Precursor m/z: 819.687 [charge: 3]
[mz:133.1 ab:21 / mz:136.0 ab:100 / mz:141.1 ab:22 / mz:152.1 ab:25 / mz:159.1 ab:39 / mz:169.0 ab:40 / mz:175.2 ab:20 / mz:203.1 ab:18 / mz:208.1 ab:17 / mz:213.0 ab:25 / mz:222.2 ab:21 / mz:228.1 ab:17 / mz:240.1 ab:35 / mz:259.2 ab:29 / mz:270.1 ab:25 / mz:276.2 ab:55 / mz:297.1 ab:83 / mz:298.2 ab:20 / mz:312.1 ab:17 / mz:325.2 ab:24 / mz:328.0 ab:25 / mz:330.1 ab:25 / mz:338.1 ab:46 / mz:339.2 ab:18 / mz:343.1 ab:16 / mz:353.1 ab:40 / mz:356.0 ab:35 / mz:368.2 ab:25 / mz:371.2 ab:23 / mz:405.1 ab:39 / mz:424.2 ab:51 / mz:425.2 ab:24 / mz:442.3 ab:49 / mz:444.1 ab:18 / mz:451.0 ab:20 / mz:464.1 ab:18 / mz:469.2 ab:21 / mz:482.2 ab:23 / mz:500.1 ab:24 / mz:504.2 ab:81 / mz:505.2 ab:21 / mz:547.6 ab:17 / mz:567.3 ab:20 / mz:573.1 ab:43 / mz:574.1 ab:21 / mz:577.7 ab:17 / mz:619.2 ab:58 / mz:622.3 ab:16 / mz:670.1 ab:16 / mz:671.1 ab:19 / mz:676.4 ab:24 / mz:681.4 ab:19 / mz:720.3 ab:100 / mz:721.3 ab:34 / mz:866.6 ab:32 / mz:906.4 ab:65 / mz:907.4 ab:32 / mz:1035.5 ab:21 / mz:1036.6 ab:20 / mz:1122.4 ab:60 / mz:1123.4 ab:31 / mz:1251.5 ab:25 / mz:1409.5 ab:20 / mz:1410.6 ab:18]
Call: SS[Phospho]TLAPAQPDGTESEWTDVETR, uncertain; alternatively S[Phospho]STLAPAQPDGTESEWTDVETR, outside chance; alternatively SST[Phospho]LAPAQPDGTESEWTDVETR, outside chance
The site of the modification is ambiguous.
Organism: Mus musculus | Measured neutral mass: 2456.039 Da
Identified fragments (top candidate): y6 at 720.3 | y4 at 504.2 | y7 at 906.4 | y9 at 1122.4 | y5 at 619.2 | y2 at 276.2 | b5-H3PO4 at 442.3 | y3 at 405.1 | immonium W at 159.1 | b3 at 356.0 | y6 M+1 at 721.3 | y7 M+1 at 907.4 | y9 M+1 at 1123.4 | y10 at 1251.5 | a3 at 328.0 | b4-H3PO4 at 371.2 | y8 at 1035.5 | b4 at 469.2 | y4 M+1 at 505.2 | b4-H2O at 451.0 | y12 at 1409.5 | y1 at 175.2 | y3^2 at 203.1 | y12 M+1 at 1410.6

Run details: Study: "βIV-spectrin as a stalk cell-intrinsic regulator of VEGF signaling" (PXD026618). The sample was sourced from Mus musculus. Sample conditions: material: endothelial cells; extract: phosphopeptide enrichment, TiO2. Instrument: Orbitrap Fusion Lumos. MS2 resolution: low (0.5 m/z tolerance).